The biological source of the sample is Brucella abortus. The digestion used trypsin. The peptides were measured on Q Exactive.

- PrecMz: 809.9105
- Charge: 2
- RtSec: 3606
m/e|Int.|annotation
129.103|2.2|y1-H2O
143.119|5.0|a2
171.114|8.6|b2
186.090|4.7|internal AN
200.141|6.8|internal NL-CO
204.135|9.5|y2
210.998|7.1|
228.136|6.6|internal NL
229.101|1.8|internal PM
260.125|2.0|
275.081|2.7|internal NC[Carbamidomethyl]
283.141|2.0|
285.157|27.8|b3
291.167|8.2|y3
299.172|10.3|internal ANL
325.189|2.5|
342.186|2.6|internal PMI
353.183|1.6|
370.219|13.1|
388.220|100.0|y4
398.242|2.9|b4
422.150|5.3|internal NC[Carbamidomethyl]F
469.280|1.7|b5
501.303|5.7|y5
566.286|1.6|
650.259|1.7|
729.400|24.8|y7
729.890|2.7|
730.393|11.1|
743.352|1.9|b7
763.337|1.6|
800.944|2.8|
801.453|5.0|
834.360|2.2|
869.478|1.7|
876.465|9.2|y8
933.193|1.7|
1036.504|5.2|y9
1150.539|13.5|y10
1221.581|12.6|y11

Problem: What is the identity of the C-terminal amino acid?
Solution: K = lysine.

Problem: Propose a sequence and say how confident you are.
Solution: VANLANC[Carbamidomethyl]FPMIPSGK
Chance of being right: 0.99